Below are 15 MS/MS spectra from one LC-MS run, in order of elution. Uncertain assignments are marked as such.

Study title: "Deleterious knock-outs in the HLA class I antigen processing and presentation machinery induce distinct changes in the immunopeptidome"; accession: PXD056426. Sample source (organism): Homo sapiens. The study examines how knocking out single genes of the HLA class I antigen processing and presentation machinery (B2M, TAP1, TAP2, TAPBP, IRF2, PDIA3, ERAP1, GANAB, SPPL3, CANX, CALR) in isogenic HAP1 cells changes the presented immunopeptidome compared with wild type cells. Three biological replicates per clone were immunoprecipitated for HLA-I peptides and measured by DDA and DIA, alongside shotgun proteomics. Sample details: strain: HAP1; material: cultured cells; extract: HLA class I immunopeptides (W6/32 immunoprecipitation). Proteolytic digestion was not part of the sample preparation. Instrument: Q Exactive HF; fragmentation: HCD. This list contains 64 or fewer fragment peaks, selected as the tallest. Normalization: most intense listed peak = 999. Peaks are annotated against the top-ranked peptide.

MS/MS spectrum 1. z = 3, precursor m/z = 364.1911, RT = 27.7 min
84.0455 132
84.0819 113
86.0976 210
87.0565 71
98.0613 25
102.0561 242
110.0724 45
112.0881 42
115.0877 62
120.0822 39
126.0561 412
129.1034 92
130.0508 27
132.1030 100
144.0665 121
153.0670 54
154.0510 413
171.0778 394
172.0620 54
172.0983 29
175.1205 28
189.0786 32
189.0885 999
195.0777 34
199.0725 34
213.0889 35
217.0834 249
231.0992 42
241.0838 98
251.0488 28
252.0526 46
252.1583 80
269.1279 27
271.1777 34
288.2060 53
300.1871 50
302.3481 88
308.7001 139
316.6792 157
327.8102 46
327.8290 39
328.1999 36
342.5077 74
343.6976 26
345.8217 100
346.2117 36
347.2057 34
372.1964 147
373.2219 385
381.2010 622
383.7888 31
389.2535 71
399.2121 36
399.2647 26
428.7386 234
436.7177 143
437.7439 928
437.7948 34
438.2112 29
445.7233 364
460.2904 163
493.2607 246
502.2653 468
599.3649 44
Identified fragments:
y1 +L 132.1030
y2 +R 288.2060
y3 +T 389.2535
y4 +A 460.2904
y5^2+ +R 308.7001
y6^2+ +E 373.2219
y7^2+ +E 437.7439
y8^2+ +E 502.2653
b2 +SE 217.0834
y2-NH3 271.1777
y5-NH3 599.3649
y5-NH3^2+ 300.1871
y7-H2O^2+ 428.7386
y8-H2O^2+ 493.2607
b2-H2O 199.0725
a2 189.0885
immonium E-H2O 84.0455
immonium L/I 86.0976
immonium E 102.0561
immonium R-NH3 112.0881
Match: SEEERATRL, probability 99%
PTMs: none; Elemental formula: C43H75N15O18; Species: Homo sapiens; Neutral mass: 1089.551 Da

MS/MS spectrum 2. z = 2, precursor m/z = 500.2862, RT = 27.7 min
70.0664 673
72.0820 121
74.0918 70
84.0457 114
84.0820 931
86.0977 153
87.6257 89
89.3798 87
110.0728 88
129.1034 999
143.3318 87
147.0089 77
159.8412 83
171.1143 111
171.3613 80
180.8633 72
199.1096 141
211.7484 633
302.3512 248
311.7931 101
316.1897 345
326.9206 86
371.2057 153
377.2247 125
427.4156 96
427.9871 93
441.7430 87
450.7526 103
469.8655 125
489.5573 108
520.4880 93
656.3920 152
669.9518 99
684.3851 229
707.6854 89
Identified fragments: -
Match: no confident match
Neutral mass: 998.558 Da

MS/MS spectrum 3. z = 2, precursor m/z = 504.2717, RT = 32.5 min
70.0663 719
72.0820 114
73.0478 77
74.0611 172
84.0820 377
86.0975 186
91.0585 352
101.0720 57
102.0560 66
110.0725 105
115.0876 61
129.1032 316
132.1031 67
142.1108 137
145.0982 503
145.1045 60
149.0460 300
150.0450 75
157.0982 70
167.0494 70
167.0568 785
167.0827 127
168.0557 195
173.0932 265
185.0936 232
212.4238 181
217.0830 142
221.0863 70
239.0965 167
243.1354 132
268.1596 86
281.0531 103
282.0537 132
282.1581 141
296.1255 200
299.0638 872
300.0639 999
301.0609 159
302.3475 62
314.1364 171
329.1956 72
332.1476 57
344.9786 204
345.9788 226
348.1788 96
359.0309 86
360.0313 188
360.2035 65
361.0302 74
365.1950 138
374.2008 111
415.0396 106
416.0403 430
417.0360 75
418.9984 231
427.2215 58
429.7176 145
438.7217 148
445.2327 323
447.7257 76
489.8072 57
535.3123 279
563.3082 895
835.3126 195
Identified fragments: -
Match: unidentified
Neutral mass: 1006.529 Da

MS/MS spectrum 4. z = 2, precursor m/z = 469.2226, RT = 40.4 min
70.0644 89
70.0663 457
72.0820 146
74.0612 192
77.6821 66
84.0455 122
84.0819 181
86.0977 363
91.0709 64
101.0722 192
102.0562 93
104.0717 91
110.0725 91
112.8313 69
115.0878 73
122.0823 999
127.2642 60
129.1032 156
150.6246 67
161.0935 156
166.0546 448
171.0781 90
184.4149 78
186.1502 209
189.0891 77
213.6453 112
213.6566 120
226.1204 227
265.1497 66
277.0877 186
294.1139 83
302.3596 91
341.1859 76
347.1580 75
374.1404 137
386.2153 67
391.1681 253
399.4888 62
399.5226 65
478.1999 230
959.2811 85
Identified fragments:
y1 +M[Oxidation] 166.0546
y2 +Q 294.1139
y3 +P 391.1681
y4 +S 478.1999
b2 +TS 189.0891
b4 +TG 347.1580
y1-CH4SO 102.0562
y2-NH3 277.0877
y3-NH3 374.1404
b2-H2O 171.0781
a1 74.0612
a2 161.0935
immonium P 70.0644
immonium Q-NH3 84.0455
immonium L/I 86.0977
immonium Q 101.0722
Match: TSTGISPQM[Oxidation], probability 99%
PTMs: oxidation on M9; Elemental formula: C37H64N10O16S; Species: Homo sapiens; Neutral mass: 936.431 Da

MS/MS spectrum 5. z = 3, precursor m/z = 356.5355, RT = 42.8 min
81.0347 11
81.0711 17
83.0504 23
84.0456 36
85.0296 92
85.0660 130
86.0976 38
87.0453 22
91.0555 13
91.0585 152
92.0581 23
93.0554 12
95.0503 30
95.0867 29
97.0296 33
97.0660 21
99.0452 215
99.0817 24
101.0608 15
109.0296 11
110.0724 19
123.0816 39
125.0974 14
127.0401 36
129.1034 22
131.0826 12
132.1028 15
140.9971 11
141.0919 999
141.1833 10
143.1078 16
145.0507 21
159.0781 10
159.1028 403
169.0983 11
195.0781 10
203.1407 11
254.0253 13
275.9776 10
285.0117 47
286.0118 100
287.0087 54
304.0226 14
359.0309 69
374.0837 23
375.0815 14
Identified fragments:
y1 +L 132.1028
y2 +A 203.1407
immonium E-H2O 84.0456
immonium L/I 86.0976
immonium H 110.0724
Match: QESAAKLHAL, probability 60%
Neutral mass: 1066.585 Da

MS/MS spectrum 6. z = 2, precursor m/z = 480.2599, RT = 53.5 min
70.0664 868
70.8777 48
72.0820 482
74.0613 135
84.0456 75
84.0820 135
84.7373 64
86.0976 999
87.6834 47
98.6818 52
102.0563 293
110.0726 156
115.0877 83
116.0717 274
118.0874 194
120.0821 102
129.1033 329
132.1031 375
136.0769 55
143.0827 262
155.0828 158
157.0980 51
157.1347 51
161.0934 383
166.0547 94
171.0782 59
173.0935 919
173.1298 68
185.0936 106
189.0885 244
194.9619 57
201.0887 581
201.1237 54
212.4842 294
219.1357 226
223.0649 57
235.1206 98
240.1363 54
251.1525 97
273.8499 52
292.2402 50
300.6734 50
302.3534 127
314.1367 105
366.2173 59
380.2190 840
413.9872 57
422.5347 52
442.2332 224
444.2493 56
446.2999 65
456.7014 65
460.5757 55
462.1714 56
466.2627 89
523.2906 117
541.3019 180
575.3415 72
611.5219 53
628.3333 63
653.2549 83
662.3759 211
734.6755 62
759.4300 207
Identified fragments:
y1 +L 132.1031
y2 +S 219.1357
y4 +KV 446.2999
y5 +E 575.3415
y6 +S 662.3759
y7 +P 759.4300
y7^2+ 380.2190
b2 +AE 201.0887
y2-H2O 201.1237
a2 173.0935
int. PS-CO 157.0980
int. PS 185.0936
int. EPS 314.1367
int. PSEK 442.2332
int. SEKV 444.2493
int. PSEKV 541.3019
int. PSEKVS 628.3333
immonium P 70.0664
immonium V 72.0820
immonium E-H2O 84.0456
immonium K-NH3 84.0820
immonium L/I 86.0976
immonium E 102.0563
Match: AEPSEKVSL, probability 99%
PTMs: none; Elemental formula: C41H70N10O16; Species: Homo sapiens; Neutral mass: 958.505 Da

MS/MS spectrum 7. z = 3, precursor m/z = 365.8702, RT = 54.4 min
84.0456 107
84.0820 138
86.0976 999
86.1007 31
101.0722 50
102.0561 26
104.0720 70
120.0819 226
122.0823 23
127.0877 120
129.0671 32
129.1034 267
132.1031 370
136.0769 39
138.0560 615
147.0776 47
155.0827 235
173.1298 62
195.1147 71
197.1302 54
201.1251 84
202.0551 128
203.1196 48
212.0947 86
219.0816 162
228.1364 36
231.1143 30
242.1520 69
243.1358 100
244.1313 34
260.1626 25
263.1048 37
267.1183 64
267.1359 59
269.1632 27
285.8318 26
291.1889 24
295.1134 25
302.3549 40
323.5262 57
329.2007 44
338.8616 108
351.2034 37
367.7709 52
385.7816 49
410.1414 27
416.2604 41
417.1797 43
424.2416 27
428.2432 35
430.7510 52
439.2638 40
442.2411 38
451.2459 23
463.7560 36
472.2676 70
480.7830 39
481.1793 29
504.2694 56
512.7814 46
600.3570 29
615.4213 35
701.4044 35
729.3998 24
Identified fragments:
y1 +L 132.1031
y2 +Q 260.1626
y5 +KKV 615.4213
y7^2+ +FD 439.2638
y8^2+ +M[Oxidation] 512.7814
b2 +AM[Oxidation] 219.0816
b4 +FD 481.1793
y2-H2O 242.1520
y2-NH3 243.1358
y7-NH3^2+ 430.7510
y8-CH4SO^2+ 480.7830
y8-NH3^2+ 504.2694
b2-CH4SO 155.0827
b4-CH4SO 417.1797
int. M[Oxidation]FD 410.1414
immonium Q-NH3 84.0456
immonium K-NH3 84.0820
immonium L/I 86.0976
immonium Q 101.0722
immonium F 120.0819
Match: AM[Oxidation]FDKKVQL, probability 99%
PTMs: oxidation on M2; Elemental formula: C49H82N12O14S; Species: Homo sapiens; Neutral mass: 1094.589 Da

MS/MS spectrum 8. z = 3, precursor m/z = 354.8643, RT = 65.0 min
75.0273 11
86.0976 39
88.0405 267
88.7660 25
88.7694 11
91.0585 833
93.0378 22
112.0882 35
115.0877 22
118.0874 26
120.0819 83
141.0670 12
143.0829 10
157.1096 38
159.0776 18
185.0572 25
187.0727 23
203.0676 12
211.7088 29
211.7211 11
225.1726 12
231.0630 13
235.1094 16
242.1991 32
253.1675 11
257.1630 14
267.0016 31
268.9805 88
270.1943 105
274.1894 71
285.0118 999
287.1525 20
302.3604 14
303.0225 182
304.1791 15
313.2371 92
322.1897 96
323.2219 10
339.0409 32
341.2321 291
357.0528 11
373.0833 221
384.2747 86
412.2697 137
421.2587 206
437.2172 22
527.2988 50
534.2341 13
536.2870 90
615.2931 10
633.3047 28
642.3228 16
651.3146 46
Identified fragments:
y1 +V 118.0874
y2 +R 274.1894
y3 +F 421.2587
y4 +D 536.2870
y5 +D 651.3146
b2 +RL 270.1943
b3 +A 341.2321
b4 +A 412.2697
b5 +D 527.2988
b6 +D 642.3228
y2-NH3 257.1630
y5-H2O 633.3047
b2-NH3 253.1675
b3-H2O 323.2219
a2 242.1991
a3 313.2371
a4 384.2747
int. DDFR 534.2341
immonium L/I 86.0976
immonium D 88.0405
immonium R-NH3 112.0882
immonium F 120.0819
Match: RLAADDFRV, probability 99%
PTMs: none; Elemental formula: C46H75N15O14; Species: Homo sapiens; Neutral mass: 1061.571 Da

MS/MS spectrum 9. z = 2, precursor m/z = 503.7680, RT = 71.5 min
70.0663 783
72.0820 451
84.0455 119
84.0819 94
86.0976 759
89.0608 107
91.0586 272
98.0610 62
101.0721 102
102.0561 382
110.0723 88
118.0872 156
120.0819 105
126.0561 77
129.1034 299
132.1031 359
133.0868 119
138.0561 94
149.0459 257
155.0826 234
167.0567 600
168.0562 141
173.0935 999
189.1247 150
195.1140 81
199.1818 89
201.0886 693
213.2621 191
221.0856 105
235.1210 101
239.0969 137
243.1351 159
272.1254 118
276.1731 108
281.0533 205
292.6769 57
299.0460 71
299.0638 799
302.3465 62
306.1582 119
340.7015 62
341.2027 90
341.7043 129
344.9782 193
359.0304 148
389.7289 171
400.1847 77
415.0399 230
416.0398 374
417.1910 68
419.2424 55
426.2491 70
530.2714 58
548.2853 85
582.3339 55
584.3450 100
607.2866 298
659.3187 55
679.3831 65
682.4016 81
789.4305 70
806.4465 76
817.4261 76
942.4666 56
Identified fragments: -
Match: unknown
Neutral mass: 1005.521 Da

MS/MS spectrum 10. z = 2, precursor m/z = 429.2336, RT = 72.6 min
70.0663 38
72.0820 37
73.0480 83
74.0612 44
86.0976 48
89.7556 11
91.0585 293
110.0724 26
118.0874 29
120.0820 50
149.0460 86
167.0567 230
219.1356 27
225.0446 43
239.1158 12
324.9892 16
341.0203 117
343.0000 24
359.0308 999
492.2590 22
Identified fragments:
y1 +V 118.0874
y2 +T 219.1356
b2 +HT 239.1158
b5 +GPV 492.2590
immonium P 70.0663
immonium V 72.0820
immonium T 74.0612
immonium H 110.0724
immonium F 120.0820
Match: HTGPVFTV, probability 80%
Neutral mass: 856.453 Da

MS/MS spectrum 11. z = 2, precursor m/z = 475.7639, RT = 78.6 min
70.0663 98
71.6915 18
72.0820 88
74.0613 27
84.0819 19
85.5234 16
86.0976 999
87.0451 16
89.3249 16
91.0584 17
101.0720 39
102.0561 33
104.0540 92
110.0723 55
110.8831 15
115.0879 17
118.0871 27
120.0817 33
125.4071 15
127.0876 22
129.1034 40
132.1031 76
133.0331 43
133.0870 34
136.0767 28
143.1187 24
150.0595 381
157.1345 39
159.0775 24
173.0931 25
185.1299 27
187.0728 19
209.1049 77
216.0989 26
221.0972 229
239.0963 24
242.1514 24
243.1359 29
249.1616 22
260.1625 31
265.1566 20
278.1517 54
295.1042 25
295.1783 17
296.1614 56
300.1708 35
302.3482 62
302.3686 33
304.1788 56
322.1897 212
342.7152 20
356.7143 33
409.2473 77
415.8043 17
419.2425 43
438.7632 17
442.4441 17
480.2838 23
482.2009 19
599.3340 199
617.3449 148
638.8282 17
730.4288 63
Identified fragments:
y1 +M 150.0595
y2 +A 221.0972
b2 +HA 209.1049
b3 +I 322.1897
b4 +P 419.2425
b6 +PT 617.3449
b7 +L 730.4288
b3-H2O 304.1788
b6-H2O 599.3340
b6-H2O^2+ 300.1708
b7-H2O^2+ 356.7143
int. AI-CO 157.1345
int. AI 185.1299
int. PPT-H2O 278.1517
int. PPT 296.1614
int. IPPT 409.2473
int. PPTLA 480.2838
immonium P 70.0663
immonium T 74.0613
immonium L/I 86.0976
immonium M 104.0540
immonium H 110.0723
Match: HAIPPTLAM, probability 95%
PTMs: none; Elemental formula: C43H71N11O11S; Species: Homo sapiens; Neutral mass: 949.513 Da

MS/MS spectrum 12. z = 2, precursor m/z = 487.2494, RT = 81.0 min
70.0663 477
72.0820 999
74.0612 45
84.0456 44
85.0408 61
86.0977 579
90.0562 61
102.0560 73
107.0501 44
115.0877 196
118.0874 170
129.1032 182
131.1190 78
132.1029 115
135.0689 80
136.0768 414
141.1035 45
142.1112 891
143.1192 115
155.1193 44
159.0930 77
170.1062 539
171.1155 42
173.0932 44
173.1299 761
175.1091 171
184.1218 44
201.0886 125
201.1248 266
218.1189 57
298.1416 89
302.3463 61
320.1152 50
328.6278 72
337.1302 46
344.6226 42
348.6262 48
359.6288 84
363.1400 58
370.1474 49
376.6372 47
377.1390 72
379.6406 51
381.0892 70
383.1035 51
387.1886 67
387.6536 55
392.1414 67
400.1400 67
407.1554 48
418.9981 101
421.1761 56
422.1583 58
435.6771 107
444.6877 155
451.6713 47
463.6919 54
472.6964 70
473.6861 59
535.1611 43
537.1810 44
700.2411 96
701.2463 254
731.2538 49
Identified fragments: -
Match: unassigned
Neutral mass: 972.484 Da

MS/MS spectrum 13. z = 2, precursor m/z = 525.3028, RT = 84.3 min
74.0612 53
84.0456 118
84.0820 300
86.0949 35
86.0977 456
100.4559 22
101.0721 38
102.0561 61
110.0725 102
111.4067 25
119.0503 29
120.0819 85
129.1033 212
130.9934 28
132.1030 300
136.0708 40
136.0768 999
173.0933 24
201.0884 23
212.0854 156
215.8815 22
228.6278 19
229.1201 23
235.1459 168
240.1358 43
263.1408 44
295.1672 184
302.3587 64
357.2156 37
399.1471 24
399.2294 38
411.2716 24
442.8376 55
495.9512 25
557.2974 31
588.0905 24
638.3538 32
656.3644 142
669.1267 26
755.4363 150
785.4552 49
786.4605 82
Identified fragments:
y1 +L 132.1030
y2 +Y 295.1672
b3 +KEV 357.2156
b5 +EA 557.2974
b6 +V 656.3644
b7 +V 755.4363
b2-H2O 240.1358
b6-H2O 638.3538
int. EA-CO 173.0933
int. EA 201.0884
int. EV 229.1201
int. VY-CO 235.1459
int. VY 263.1408
int. VEAV 399.2294
immonium E-H2O 84.0456
immonium K-NH3 84.0820
immonium L/I 86.0977
immonium E 102.0561
immonium Y 136.0768
Match: KEVEAVVYL, probability 99%
PTMs: none; Elemental formula: C49H80N10O15; Species: Homo sapiens; Neutral mass: 1048.591 Da

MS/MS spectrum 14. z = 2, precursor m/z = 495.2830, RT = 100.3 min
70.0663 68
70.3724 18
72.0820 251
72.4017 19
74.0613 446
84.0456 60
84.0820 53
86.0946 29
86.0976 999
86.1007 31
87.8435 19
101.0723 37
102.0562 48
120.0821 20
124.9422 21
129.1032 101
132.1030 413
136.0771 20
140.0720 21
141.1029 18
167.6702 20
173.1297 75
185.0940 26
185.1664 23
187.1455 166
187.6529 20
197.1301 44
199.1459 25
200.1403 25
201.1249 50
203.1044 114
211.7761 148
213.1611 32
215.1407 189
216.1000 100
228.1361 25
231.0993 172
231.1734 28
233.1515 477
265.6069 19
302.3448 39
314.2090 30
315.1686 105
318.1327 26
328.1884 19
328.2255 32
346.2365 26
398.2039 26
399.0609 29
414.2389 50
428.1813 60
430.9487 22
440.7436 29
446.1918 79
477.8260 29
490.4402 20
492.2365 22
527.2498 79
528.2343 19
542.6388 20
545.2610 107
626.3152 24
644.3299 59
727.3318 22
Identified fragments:
y1 +L 132.1030
y2 +T 233.1515
y3 +I 346.2365
b2 +TE 231.0993
b3 +S 318.1327
b4 +Q 446.1918
b5 +V 545.2610
b6 +V 644.3299
y2-H2O 215.1407
y3-H2O 328.2255
b4-H2O 428.1813
b5-H2O 527.2498
b5-NH3 528.2343
b6-H2O 626.3152
a1 74.0613
a2 203.1044
int. VI-CO 185.1664
int. VV 199.1459
int. QV-CO 200.1403
int. VI 213.1611
int. SQ 216.1000
int. QV 228.1361
int. VIT 314.2090
int. SQV 315.1686
int. SQVV 414.2389
immonium V 72.0820
immonium E-H2O 84.0456
immonium L/I 86.0976
immonium Q 101.0723
immonium E 102.0562
Match: TESQVVITL, probability 99%
PTMs: none; Elemental formula: C43H76N10O16; Species: Homo sapiens; Neutral mass: 988.551 Da

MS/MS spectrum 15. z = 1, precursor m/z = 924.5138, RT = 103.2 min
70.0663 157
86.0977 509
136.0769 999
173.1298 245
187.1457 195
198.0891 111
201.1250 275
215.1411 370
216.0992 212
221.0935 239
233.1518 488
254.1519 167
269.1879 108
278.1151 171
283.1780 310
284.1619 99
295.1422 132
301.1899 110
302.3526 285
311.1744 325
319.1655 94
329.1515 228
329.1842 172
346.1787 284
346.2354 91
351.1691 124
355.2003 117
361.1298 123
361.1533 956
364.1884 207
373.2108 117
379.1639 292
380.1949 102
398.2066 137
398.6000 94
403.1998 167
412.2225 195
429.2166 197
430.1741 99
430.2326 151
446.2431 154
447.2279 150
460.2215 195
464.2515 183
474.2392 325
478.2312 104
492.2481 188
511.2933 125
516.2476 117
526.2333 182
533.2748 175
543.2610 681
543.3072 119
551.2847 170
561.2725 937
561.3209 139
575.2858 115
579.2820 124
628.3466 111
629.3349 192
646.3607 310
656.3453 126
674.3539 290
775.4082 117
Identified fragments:
y2 +TI 233.1518
y3 +I 346.2354
y6 +GGT 561.3209
b2 +SL 201.1250
b3 +Y 364.1884
b5 +GG 478.2312
b6 +T 579.2820
y2-H2O 215.1411
y6-H2O 543.3072
b4-H2O 403.1998
b5-H2O 460.2215
b6-H2O 561.2725
b7-H2O 674.3539
b8-H2O 775.4082
a2 173.1298
a6 551.2847
int. GGT-H2O 198.0891
int. GGT 216.0992
int. YGG 278.1151
int. GGTI 329.1842
int. GTIT 373.2108
int. YGGT 379.1639
immonium L/I 86.0977
immonium Y 136.0769
Match: SLYGGTITI, probability 95%
PTMs: none; Elemental formula: C42H69N9O14; Species: Homo sapiens; Neutral mass: 923.507 Da